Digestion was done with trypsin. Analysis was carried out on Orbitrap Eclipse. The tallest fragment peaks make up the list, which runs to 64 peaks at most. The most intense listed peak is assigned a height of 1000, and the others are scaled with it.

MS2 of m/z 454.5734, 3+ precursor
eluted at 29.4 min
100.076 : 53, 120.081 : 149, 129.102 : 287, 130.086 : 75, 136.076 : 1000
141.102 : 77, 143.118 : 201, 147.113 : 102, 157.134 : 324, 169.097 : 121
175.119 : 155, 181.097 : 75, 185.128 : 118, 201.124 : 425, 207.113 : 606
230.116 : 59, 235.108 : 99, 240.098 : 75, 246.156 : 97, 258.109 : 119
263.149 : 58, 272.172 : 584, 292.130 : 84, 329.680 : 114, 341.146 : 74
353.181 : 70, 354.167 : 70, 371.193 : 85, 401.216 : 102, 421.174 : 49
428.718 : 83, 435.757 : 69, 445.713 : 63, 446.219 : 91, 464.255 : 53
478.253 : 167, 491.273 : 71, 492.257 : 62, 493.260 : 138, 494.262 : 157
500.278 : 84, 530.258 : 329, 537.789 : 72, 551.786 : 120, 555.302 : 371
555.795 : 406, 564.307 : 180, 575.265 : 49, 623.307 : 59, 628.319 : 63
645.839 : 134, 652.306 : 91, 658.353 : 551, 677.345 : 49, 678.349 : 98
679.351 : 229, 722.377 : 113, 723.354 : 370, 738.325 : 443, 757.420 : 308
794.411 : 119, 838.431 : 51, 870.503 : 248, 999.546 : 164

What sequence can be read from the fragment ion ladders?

The 3+ precursor at m/z 454.5734 corresponds to a neutral mass of 1360.698 Da.

y fragments, read from the C-terminus, starting with one water and one proton (19.018):
y1 175.119: +156.101 = R
y2 272.172: +97.053 = P
y3 401.216: +129.044 = E
y4 530.258: +129.042 = E
y5 658.353: +128.095 = K
y6 757.420: +99.067 = V
y7 870.503: +113.083 = L/I
y8 999.546: +129.043 = E
Whole peptide (MH+) minus the last y ion: 362.16 = an unassigned stretch

Result: {362.16}ELVKEEPR, incomplete where a mass is shown. Mass does not tell L from I, so L stands for either.

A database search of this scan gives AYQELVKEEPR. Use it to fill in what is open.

Gap 362.16 -> AYQ (362.159)
Calculated mass 1360.699 Da; observed 1360.698 Da.

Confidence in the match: confident
Assigned peaks: immonium Y 136.076; y1 175.119; a2 207.113; QE-CO internal 230.116; b2 235.108; QE-H2O internal 240.098; QE internal 258.109; y2 272.172; YQ internal 292.130; y5++ 329.680; QEL-H2O internal 353.181; QEL internal 371.193; y3 401.216; YQE internal 421.174; y7++ 435.757; y8-H2O++ 491.273; y8++ 500.278; y4 530.258; y9-H2O++ 555.302; y9-NH3++ 555.795; y9++ 564.307; y10++ 645.839; y5 658.353; y6 757.420; y7 870.503; y8 999.546